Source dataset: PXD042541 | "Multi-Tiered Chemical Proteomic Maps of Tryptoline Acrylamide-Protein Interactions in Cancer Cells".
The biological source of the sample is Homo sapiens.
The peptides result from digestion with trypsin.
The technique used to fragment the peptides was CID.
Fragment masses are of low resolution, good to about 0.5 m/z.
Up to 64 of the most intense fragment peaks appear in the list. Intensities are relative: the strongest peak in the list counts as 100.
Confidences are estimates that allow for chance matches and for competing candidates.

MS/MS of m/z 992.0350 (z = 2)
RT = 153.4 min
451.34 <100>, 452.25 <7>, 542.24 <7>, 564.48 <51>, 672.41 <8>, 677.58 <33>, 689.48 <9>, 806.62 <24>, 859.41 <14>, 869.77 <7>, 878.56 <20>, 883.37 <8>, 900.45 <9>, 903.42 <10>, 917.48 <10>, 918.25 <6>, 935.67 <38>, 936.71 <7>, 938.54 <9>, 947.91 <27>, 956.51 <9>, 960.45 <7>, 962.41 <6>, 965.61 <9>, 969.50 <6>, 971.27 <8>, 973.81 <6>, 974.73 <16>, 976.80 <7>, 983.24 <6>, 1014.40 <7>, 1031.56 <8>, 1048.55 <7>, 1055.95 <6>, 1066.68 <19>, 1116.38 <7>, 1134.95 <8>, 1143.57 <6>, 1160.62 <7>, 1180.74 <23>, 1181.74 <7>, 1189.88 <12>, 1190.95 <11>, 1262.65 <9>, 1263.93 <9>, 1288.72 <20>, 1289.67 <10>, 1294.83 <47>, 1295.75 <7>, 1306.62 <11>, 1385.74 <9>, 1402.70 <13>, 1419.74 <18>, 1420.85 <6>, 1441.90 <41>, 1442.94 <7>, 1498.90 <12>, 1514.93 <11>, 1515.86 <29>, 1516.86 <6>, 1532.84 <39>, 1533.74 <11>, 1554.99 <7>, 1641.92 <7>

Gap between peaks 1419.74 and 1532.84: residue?
The spacing of 113.10 matches leucine or isoleucine (L/I), whose residue mass is 113.08.

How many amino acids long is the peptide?
It contains 14 residues.

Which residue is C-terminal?
K = lysine.

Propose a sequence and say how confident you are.
NLNSLFNNMEELIK(+304.21)
Reliability: high, 99%
Lower-ranked matches: n/a

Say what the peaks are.
451.34: y(1), 564.48: y(2), 677.58: y(3), 806.62: y(4), 935.67: y(5), 1066.68: y(6), 1180.74: y(7), 1294.83: y(8), 1441.90: y(9), 1554.99: y(10), 1641.92: y(11), 878.56: y(12)²⁺, 542.24: b(5), 689.48: b(6), 917.48: b(8), 1048.55: b(9), 1306.62: b(11), 1419.74: b(12), 1532.84: b(13), 672.41: b(6)-NH3, 900.45: b(8)-NH3, 1031.56: b(9)-NH3, 1160.62: b(10)-NH3, 1288.72: b(11)-H2O, 1402.70: b(12)-NH3, 1515.86: b(13)-NH3, 983.24: parent-H2O²⁺, 452.25: y(1) M+1, 936.71: y(5) M+1, 1181.74: y(7) M+1, 1295.75: y(8) M+1, 1420.85: b(12) M+1, 1442.94: y(9) M+1, 1516.86: b(13)-NH3 M+1, 1533.74: b(13) M+1

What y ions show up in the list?
y1, y2, y3, y4, y5, y6, y7, y8, y9, y10, y11 and y12.